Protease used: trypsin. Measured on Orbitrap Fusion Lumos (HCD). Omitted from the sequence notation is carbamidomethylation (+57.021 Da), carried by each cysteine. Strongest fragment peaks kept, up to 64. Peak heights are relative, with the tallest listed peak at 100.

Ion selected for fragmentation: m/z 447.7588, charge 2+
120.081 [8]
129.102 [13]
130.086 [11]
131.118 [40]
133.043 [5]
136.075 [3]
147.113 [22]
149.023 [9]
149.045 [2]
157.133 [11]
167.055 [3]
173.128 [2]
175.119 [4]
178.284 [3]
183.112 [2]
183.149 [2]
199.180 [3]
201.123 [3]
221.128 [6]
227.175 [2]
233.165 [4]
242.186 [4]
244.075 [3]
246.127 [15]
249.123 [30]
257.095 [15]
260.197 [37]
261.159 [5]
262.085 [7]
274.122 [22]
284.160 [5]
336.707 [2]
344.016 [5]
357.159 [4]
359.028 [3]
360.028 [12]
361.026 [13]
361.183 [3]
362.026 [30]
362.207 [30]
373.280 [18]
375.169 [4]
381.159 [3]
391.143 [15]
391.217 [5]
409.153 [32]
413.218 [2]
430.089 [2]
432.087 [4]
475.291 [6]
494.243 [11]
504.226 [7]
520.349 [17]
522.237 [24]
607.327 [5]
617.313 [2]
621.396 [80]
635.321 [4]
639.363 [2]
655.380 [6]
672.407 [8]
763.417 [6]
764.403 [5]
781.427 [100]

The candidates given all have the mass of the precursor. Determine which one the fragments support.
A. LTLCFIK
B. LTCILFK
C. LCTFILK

(C)

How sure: high
Assignments:
- F immonium, 120.081
- y(1)-H2O, 129.102
- y(1)-NH3, 130.086
- C(cam) immonium, 133.043
- y(1), 147.113
- internal IL-CO, 199.180
- internal TF-CO, 221.128
- internal IL, 227.175
- internal FI-CO, 233.165
- y(2)-H2O, 242.186
- internal CT-H2O, 244.075
- a(2), 246.127
- internal TF, 249.123
- y(2), 260.197
- internal FI, 261.159
- internal CT, 262.085
- b(2), 274.122
- b(3)-H2O, 357.159
- internal TFI, 362.207
- y(3), 373.280
- b(3), 375.169
- internal CTF-H2O, 391.143
- y(6)++, 391.217
- internal CTF, 409.153
- internal TFIL, 475.291
- a(4), 494.243
- b(4)-H2O, 504.226
- y(4), 520.349
- b(4), 522.237
- a(5), 607.327
- b(5)-H2O, 617.313
- y(5), 621.396
- b(5), 635.321
- y(6)-H2O, 763.417
- y(6)-NH3, 764.403
- y(6), 781.427